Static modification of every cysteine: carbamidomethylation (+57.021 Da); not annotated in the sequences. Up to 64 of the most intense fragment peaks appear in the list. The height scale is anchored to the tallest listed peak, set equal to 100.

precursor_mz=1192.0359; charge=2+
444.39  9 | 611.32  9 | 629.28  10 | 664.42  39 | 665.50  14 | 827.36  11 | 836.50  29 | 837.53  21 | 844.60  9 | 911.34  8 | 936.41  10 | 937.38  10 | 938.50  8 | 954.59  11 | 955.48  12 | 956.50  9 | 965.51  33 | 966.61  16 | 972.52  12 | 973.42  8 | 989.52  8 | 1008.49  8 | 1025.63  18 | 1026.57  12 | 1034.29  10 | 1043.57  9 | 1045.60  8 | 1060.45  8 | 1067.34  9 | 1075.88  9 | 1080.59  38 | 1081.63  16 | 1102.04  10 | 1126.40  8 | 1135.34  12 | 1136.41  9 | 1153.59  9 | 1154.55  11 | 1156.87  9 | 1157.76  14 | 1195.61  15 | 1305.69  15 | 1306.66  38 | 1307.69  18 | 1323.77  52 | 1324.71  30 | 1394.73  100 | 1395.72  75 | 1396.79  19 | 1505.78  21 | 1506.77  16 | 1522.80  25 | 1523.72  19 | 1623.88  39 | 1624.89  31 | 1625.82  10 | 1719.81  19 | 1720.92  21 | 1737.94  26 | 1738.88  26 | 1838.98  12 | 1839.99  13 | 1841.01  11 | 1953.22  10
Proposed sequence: NTTNNTNTQAQDDEGDGYLALK (99%)
Mods: none
Molecular formula: C96H151N29O42
Error: +0.0 ppm
Matched intensity: 76%
Organism: Mesomycoplasma hyopneumoniae
Measured neutral mass: 2382.057 Da
Order taken from the database: G15-D16, G17-Y18, L19-K22
Fragment assignments: {"y4": 444.39, "b6-NH3": 629.28, "y6": 664.42, "y6 M+1": 665.50, "y8": 836.50, "b8-NH3": 844.60, "y9": 965.51, "y9 M+1": 966.61, "b9-NH3": 972.52, "b9-NH3 M+1": 973.42, "b9": 989.52, "y19²⁺": 1034.29, "b10-NH3": 1043.57, "b10": 1060.45, "y10": 1080.59, "y10 M+1": 1081.63, "y21-H2O²⁺": 1126.40, "y21²⁺": 1135.34, "y11": 1195.61, "y12-H2O": 1305.69, "y12-NH3": 1306.66, "y12-NH3 M+1": 1307.69, "y12": 1323.77, "y12 M+1": 1324.71, "y13": 1394.73, "y13 M+1": 1395.72, "y14-NH3": 1505.78, "y14-NH3 M+1": 1506.77, "y14": 1522.80, "y14 M+1": 1523.72, "y15": 1623.88, "y15 M+1": 1624.89, "b16": 1719.81, "b16 M+1": 1720.92, "y16": 1737.94, "y16 M+1": 1738.88, "y17": 1838.98, "y17 M+1": 1839.99}

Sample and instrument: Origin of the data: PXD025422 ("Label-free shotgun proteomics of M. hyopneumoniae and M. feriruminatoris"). Species in the dataset: Mesomycoplasma hyopneumoniae 232 and Mycoplasma feriruminatoris. Sample conditions: strain: 232; material: cells; medium: Hayflick medium without glucose with 0.5% sodium pyruvate; time: 48 h growth. Proteins were subjected to digestion with trypsin. Peptides were fragmented with CID and the spectra were recorded on LTQ Orbitrap Velos. Low-resolution MS/MS; allow 0.5 m/z on fragment masses.